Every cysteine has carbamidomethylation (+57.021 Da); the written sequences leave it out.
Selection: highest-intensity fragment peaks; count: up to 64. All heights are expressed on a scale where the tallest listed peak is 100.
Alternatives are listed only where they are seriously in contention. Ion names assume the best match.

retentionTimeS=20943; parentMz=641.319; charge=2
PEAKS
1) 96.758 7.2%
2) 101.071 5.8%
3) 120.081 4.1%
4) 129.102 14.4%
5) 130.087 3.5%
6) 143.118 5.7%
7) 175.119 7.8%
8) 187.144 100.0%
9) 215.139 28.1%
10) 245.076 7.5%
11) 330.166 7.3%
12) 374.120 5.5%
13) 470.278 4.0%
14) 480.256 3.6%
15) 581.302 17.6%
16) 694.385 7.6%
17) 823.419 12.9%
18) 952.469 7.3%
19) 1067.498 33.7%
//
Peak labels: 175.12: y1 +R; 480.26: y4 +AFS; 581.30: y5 +T; 694.39: y6 +I; 823.42: y7 +E; 952.47: y8 +E; 1067.50: y9 +D; 215.14: b2 +TL; 330.17: b3 +D; 187.14: a2; 245.08: DE internal; 374.12: DEE internal; 120.08: F immonium
Sequence: TLDEEITAFSR (almost certain)
Theoretical neutral mass: 1280.6248 Da | From protein: Septin (TRIADDRAFT_63948, B3RY64) | Location: 386-396 | Residues the ladder does not order: T1-L2, A8-S10

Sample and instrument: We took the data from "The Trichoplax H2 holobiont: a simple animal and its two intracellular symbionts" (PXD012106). The sample was sourced from Trichoplax sp. H2. Recorded for this sample: material: whole animals. Enzyme used for proteolysis: trypsin. The instrument was Q Exactive, and the fragmentation method was HCD.